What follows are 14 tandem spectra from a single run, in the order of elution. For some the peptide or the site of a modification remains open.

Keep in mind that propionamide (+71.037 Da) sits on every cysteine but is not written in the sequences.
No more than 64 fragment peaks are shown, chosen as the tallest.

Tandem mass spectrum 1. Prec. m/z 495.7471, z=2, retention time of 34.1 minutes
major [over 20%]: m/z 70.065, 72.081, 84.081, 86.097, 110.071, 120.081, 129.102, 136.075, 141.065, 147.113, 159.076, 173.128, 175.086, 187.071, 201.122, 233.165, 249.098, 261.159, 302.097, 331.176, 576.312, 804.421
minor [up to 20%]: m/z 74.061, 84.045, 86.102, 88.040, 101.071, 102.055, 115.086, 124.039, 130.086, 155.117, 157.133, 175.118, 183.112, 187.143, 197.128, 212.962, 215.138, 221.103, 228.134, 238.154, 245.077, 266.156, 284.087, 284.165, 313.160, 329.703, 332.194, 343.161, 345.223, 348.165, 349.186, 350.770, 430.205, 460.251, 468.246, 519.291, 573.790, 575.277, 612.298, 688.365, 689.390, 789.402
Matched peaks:
147.113: y1 +K
349.186: y2 +W[Oxidation]
519.291: y4 +GL
576.312: y5 +G
689.390: y6 +I
804.421: y7 +D
187.071: b2 +GE
302.097: b3 +D
129.102: y1-H2O
130.086: y1-NH3
331.176: y2-H2O
284.087: b3-H2O
159.076: a2
228.134: internal-IGG
343.161: internal-DIGG
430.205: internal-GGLW[Oxidation]
84.045: immonium E-H2O
84.081: immonium K-NH3
86.097: immonium L/I
88.040: immonium D
102.055: immonium E
Interpretation: GEDIGGLW[Oxidation]K
Match probability: 90%
Monoisotopic mass: 989.4818 Da | Share of listed intensity explained: 48% | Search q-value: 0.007 | Measured neutral mass: 989.480 Da

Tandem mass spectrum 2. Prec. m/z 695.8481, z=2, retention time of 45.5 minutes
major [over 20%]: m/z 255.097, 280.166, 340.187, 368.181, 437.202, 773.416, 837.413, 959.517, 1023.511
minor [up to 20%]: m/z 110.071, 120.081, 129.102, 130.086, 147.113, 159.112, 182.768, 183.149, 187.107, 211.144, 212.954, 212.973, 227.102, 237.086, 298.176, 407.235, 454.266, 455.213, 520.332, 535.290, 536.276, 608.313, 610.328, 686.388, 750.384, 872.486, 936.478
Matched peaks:
147.113: y1 +K
407.235: y3 +M[Oxidation]L
535.290: y4 +Q
750.384: y6 +SQ
837.413: y7 +S
936.478: y8 +V
1023.511: y9 +S
255.097: b2 +[Formyl]-EP
368.181: b3 +I
455.213: b4 +S
129.102: y1-H2O
130.086: y1-NH3
773.416: y7-CH4SO
872.486: y8-CH4SO
959.517: y9-CH4SO
237.086: b2-H2O
437.202: b4-H2O
536.276: b5-H2O
227.102: a2
340.187: a3
159.112: internal-SV-CO
183.149: internal-PI-CO
187.107: internal-SV
211.144: internal-PI
280.166: internal-PIS-H2O
298.176: internal-PIS
Interpretation: [Formyl]-EPISVSSQQM[Oxidation]LK
Match probability: 90%
Monoisotopic mass: 1389.6810 Da | Share of listed intensity explained: 91% | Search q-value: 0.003 | Measured neutral mass: 1389.682 Da

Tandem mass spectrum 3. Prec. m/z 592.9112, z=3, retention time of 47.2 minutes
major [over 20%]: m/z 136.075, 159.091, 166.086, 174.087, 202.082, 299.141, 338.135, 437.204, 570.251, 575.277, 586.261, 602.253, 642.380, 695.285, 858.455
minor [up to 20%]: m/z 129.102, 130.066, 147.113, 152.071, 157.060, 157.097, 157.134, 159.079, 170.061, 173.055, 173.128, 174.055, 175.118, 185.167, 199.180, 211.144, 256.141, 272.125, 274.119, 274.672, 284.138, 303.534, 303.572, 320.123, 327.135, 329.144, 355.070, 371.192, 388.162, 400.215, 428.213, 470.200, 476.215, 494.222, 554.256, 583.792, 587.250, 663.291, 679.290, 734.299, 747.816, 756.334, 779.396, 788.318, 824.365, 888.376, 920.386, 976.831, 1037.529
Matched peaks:
175.118: y1 +R
888.376: y7
602.253: y9++ +PW[Dioxidation]
695.285: y11++ +GE
788.318: y12++ +W
202.082: b2 +NS
388.162: b3 +W
570.251: y9-CH4SO++
174.087: a2
159.091: immonium W
Interpretation: NSWGEPW[Dioxidation]GEHGWM[Oxidation]R
Match probability: 25%
Could also be: NSWGEPWGEHGW[Dioxidation]M[Oxidation]R 10%
Same sequence; the site is what is uncertain.
Measured neutral mass: 1775.712 Da

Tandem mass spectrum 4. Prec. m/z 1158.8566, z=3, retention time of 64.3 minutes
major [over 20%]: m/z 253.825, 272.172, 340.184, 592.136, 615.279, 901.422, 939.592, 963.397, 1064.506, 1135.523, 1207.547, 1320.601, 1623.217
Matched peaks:
272.172: y2 +PR
901.422: y7
1135.523: y9 +AY
1320.601: y11 +NA
340.184: internal-IPE
Interpretation: DIPELPEREEGEGEESDLQNAAYSNWNQPR as its M+2 isotope
Match probability: 55%
Measured neutral mass: 3473.548 Da (M+2 peak)

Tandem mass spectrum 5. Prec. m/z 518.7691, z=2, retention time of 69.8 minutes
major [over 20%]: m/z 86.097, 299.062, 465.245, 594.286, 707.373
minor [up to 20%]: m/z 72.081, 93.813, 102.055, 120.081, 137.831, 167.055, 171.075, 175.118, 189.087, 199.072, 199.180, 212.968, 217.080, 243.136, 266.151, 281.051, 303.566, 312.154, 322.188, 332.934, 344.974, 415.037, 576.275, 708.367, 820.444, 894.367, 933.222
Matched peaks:
175.118: y1 +R
322.188: y2 +F
465.245: y3 +E[Methyl]
594.286: y4 +E
707.373: y5 +L
820.444: y6 +L
217.080: b2 +ES
576.275: y4-H2O
199.072: b2-H2O
312.154: b3-H2O
102.055: a1
189.087: a2
86.097: immonium L/I
120.081: immonium F
Interpretation: ESLLEE[Methyl]FR
Match probability: 90%
Monoisotopic mass: 1035.5237 Da | Share of listed intensity explained: 67% | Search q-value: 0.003 | Measured neutral mass: 1035.524 Da

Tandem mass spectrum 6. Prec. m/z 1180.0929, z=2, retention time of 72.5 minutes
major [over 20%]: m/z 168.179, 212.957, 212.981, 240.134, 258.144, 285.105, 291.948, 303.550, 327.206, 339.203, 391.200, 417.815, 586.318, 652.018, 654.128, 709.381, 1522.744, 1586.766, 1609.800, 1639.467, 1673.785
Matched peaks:
391.200: y3 +PM[Oxidation]K
1586.766: y13
1673.785: y14 +S
258.144: b3 +GVT
586.318: b6 +VQT
240.134: b3-H2O
339.203: b4-H2O
Interpretation: GVTVQTVSPFLVETNMTYPM[Oxidation]K as its M+1 isotope
Match probability: 85%
Monoisotopic mass: 2357.1647 Da | Share of listed intensity explained: 42% | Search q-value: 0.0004 | Measured neutral mass: 2358.171 Da (M+1 peak)

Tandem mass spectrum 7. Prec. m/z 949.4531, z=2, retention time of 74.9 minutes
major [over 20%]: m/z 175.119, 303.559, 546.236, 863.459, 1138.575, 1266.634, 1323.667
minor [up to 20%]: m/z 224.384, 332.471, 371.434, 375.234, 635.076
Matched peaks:
175.119: y1 +R
375.234: y3 +SL
863.459: y7
1138.575: y9 +FQ
1266.634: y11 +GA
1323.667: y12 +G
Interpretation: MGN[Deamidated]GGGVGGAFQPYLDSLR as its M+1 isotope
Match probability: 85%
Monoisotopic mass: 1895.8836 Da | Share of listed intensity explained: 73% | Measured neutral mass: 1896.892 Da (M+1 peak)

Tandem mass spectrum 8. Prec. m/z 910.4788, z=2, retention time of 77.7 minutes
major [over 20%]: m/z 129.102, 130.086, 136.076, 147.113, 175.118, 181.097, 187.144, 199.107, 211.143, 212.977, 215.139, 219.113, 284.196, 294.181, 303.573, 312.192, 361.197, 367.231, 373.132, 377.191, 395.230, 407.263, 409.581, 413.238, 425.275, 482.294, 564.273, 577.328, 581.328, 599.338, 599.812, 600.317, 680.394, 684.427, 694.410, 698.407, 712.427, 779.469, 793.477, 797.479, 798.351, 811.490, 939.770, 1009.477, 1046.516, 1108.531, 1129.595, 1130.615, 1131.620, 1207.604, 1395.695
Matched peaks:
175.118: y1 +R
377.191: y2 +W[Oxidation]
1009.477: y8
1108.531: y9 +V
1207.604: y10 +V
1395.695: y12 +TS
211.143: b2 +LP
312.192: b3 +T
425.275: b4 +I
712.427: b7 +TSV
811.490: b8 +V
294.181: b3-H2O
407.263: b4-H2O
694.410: b7-H2O
793.477: b8-H2O
284.196: a3
684.427: a7
413.238: internal-PTIT
599.338: internal-PTITSV
136.076: immonium Y
Interpretation: LPTITSVVVPTGYDW[Oxidation]R
Match probability: 45%
Could also be: LPTITSVVVP[Oxidation]TGYDWR 25%
Same sequence; the site is what is uncertain.
Measured neutral mass: 1818.943 Da

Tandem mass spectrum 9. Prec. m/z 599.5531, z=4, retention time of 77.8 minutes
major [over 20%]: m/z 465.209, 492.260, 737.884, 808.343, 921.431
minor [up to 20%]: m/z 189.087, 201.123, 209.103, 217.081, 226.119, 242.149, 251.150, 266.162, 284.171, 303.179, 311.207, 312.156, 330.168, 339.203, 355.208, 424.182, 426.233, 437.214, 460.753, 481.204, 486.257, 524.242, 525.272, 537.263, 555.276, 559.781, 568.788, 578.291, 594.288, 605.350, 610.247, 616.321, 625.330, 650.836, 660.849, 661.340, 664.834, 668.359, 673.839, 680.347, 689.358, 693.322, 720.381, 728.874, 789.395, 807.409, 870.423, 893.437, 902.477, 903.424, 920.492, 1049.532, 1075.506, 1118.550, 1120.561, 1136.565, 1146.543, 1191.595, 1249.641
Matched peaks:
284.171: y2 +HK
355.208: y3 +A
492.260: y4 +H
605.350: y5 +L
303.179: y5++
720.381: y6 +D
807.409: y7 +S
920.492: y8 +L
460.753: y8++
1049.532: y9 +E
525.272: y9++
1136.565: y10 +S
568.788: y10++
1249.641: y11 +L
625.330: y11++
660.849: y12++ +A
689.358: y13++ +G
737.884: y14++ +P
465.209: b4
578.291: b5 +L
693.322: b6 +D
808.343: b7 +D
921.431: b8 +L
1075.506: b10 +PG
1146.543: b11 +A
673.839: b13++ +LS
266.162: y2-H2O
789.395: y7-H2O
902.477: y8-H2O
1118.550: y10-H2O
559.781: y10-H2O++
616.321: y11-H2O++
680.347: y13-H2O++
728.874: y14-H2O++
903.424: b8-H2O
664.834: b13-H2O++
437.214: a4
893.437: a8
189.087: internal-SE-CO
201.123: internal-LS
209.103: internal-HA
217.081: internal-SE
226.119: internal-PGA
242.149: internal-GAL
251.150: internal-HL
312.156: internal-LSE-H2O
330.168: internal-LSE
339.203: internal-LPGA
426.233: internal-PGALS
481.204: internal-HLDD
555.276: internal-PGALSE
Interpretation: [Formyl]-AVEHLDDLPGALSELSDLHAHK
Match probability: 85%
Monoisotopic mass: 2394.1816 Da | Share of listed intensity explained: 90% | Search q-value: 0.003 | Measured neutral mass: 2394.183 Da

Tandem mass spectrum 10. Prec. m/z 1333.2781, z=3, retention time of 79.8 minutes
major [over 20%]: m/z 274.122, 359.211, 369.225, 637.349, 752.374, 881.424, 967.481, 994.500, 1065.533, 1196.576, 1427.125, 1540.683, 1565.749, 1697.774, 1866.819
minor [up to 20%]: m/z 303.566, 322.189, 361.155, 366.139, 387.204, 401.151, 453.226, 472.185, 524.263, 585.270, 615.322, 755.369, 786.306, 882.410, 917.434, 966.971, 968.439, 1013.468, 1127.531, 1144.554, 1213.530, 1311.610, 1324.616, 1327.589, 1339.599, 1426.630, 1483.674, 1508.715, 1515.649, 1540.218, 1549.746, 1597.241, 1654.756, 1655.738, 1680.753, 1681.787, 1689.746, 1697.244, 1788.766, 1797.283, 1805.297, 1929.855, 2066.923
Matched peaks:
322.189: y2 +FR
453.226: y3 +M
524.263: y4 +A
637.349: y5 +L
752.374: y6 +D
881.424: y7 +E
994.500: y8 +L
1065.533: y9 +A
1196.576: y10 +M
1324.616: y11 +Q
1508.715: y13 +PS
1565.749: y14 +G
1680.753: y15 +D
1866.819: y17 +GE
2066.923: y19 +SI
1339.599: y25++
1426.630: y26++ +C
1540.218: y28++ +NL
1697.244: y31++ +SNI
1805.297: y33++ +SE
274.122: b3 +MAA
387.204: b4 +I
917.434: b9
1144.554: b11 +NL
1929.855: b18
585.270: b6-H2O
1013.468: b10-H2O
1127.531: b11-NH3
1327.589: b26-H2O++
359.211: a4
1427.125: y26++ isotope
Interpretation: MAAISESNINLCGSHCGVSIGEDGPSQMALEDLAMFR as its M+2 isotope
Match probability: 99%
Monoisotopic mass: 3994.7992 Da | Share of listed intensity explained: 67% | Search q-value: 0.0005 | Measured neutral mass: 3996.812 Da (M+2 peak)

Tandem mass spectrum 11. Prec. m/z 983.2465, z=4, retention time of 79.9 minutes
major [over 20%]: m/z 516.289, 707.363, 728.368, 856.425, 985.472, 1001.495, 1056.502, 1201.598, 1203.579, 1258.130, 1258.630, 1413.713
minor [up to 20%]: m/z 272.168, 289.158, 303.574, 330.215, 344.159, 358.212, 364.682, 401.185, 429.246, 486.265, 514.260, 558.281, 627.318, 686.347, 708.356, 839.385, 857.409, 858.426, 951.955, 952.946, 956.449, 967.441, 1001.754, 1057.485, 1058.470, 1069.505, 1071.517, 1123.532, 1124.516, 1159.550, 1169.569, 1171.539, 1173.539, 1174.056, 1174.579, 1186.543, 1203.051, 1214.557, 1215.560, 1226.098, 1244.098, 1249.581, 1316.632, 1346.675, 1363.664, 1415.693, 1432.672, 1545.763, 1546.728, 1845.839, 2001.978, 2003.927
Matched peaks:
289.158: y2 +NR
516.289: y4 +NI
728.368: y6 +PD
364.682: y6++
856.425: y7 +Q
985.472: y8 +E
1056.502: y9 +A
1203.579: y10 +F
1413.713: y12 +PL
707.363: y12++
627.318: b6
956.449: b10
1432.672: b14
1545.763: b15 +I
951.955: b18++ +YHG
2001.978: b19 +V
1001.495: b19++
1123.532: b21++ +PM[Oxidation]
1201.598: b23++ +VG
1258.130: b24++ +L
839.385: y7-NH3
967.441: y8-H2O
1186.543: y10-NH3
1215.560: b12-NH3
358.212: internal-PLF
401.185: internal-GVPM[Oxidation]
429.246: internal-PLFA
686.347: internal-PLFAEQ
1258.630: b24++ isotope
Interpretation: AFITHGGTNGIYEAIYHGVPM[Oxidation]VGLPLFAEQPDNINR as its M+2 isotope
Match probability: 85%
Monoisotopic mass: 3926.9414 Da | Share of listed intensity explained: 74% | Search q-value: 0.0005 | Measured neutral mass: 3928.957 Da (M+2 peak)

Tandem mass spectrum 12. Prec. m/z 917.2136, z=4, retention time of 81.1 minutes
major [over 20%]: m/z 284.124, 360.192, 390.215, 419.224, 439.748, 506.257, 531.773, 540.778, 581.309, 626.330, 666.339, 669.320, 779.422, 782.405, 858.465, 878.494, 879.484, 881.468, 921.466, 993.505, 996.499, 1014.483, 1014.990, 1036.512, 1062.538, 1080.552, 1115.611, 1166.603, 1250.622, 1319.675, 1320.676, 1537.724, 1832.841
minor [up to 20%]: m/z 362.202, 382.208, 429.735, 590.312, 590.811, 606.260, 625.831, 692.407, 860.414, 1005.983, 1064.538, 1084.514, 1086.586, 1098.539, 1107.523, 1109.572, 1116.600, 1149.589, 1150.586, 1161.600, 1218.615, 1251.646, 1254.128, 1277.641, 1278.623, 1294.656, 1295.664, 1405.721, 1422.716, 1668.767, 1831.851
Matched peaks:
362.202: y3 +SQK
419.224: y4 +G
506.257: y5 +S
669.320: y6 +Y
782.405: y7 +L
881.468: y8 +V
996.499: y9 +D
1109.572: y10 +I
1166.603: y11 +G
1294.656: y12 +Q
1422.716: y13 +Q
1537.724: y14 +D
1668.767: y15 +M
1831.851: y16 +Y
1014.483: y18++ +PV
666.339: b5
779.422: b6 +L
390.215: b6++
878.494: b7 +V
439.748: b7++
993.505: b8 +D
1080.552: b9 +S
540.778: b9++
590.312: b10++ +V
625.831: b11++ +A
1277.641: b24++
1149.589: y11-NH3
1005.983: y18-NH3++
1062.538: b9-H2O
531.773: b9-H2O++
1161.600: b10-H2O
581.309: b10-H2O++
1319.675: b12-H2O
1320.676: b12-NH3
360.192: internal-PVY
606.260: internal-PVYMD
590.811: b10++ isotope
626.330: b11++ isotope
1014.990: y18++ isotope
1150.586: y11-NH3 isotope
1295.664: y12 isotope
1832.841: y16 isotope
Interpretation: HQCLLLVDSVASLGGAPVYMDQQGIDVLYSGSQK as its M+3 isotope
Match probability: 98%
Monoisotopic mass: 3661.8120 Da | Share of listed intensity explained: 74% | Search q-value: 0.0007 | Measured neutral mass: 3664.825 Da (M+3 peak)

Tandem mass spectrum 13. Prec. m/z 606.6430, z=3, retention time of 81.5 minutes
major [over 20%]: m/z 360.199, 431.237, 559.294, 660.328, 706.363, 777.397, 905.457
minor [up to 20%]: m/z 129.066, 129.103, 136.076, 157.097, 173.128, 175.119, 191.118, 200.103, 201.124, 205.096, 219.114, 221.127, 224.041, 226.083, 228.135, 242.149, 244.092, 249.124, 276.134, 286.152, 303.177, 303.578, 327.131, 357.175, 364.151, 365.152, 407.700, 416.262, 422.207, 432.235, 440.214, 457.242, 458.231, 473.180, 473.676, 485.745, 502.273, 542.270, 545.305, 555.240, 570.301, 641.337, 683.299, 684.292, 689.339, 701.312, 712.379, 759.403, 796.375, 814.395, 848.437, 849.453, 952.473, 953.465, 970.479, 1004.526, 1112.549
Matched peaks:
175.119: y1 +R
303.177: y2 +Q
360.199: y3 +G
431.237: y4 +A
502.273: y5 +A
559.294: y6 +G
706.363: y7 +F
777.397: y8 +A
848.437: y9 +A
905.457: y10 +G
1004.526: y11 +V
244.092: b2 +EN
701.312: b6
814.395: b7 +L
970.479: b9 +VG
1112.549: b11 +AA
286.152: y2-NH3
542.270: y6-NH3
689.339: y7-NH3
226.083: b2-H2O
327.131: b3-H2O
440.214: b4-H2O
555.240: b5-H2O
683.299: b6-H2O
796.375: b7-H2O
952.473: b9-H2O
953.465: b9-NH3
129.066: internal-GA
129.103: internal-VG-CO
157.097: internal-VG
191.118: internal-AF-CO
200.103: internal-GAA
205.096: internal-FG
219.114: internal-AF
228.135: internal-VGA
242.149: internal-QL
276.134: internal-AFG
357.175: internal-LN[Deamidated]Q
Interpretation: ENTLN[Deamidated]QLVGAAFGAAGQR
Match probability: 85%
Could also be: ENTLNQ[Deamidated]LVGAAFGAAGQR 15%
Same sequence; the site is what is uncertain.
Monoisotopic mass: 1816.9068 Da | Share of listed intensity explained: 72% | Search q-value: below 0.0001 | Measured neutral mass: 1816.907 Da

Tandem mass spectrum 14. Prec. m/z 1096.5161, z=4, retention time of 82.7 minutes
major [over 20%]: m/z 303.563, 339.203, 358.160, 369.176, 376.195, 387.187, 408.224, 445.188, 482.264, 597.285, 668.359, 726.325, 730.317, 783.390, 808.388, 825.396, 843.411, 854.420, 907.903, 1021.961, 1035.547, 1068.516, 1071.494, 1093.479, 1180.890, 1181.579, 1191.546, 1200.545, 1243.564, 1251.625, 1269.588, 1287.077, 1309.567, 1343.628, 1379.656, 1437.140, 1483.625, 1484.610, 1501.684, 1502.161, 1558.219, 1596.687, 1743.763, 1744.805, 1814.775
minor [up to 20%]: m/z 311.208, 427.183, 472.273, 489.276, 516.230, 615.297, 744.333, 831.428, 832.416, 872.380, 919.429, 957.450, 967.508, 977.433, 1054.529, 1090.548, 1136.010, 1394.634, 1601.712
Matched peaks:
919.429: y7
1093.479: y9 +SS
1309.567: y11 +SE
1483.625: y12 +C
1596.687: y13 +I
1743.763: y14 +F
872.380: y14++
1814.775: y15 +A
907.903: y15++
957.450: y16++ +V
1021.961: y17++ +E
1071.494: y18++ +V
1136.010: y19++ +E
1243.564: y21++ +SQ
1287.077: y22++ +S
1343.628: y23++ +L
387.187: b4
615.297: b6 +ID
744.333: b7 +E
843.411: b8 +V
1068.516: b10 +PQ
1191.546: y20-NH3++
369.176: b4-H2O
482.264: b5-H2O
597.285: b6-H2O
726.325: b7-H2O
825.396: b8-H2O
1251.625: b12-NH3
339.203: internal-PQI
358.160: internal-IDE
668.359: internal-PQISLE
Interpretation: ELGSIDEVPQISLEDALSSQEVEVAFICSESSSHEDYIR as its M+1 isotope
Match probability: 80%
Measured neutral mass: 4382.035 Da (M+1 peak)

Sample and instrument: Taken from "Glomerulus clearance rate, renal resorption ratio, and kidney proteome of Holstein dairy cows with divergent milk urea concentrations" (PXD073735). The analysed material came from Bos taurus. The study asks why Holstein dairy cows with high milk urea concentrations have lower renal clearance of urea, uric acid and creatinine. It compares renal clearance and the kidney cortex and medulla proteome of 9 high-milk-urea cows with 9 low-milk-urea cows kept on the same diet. Recorded for this sample: strain: German Holstein; material: kidney cortex and medulla; medium: total mixed ration, 15% crude protein. For digestion, trypsin was used. Recorded on Q Exactive HF.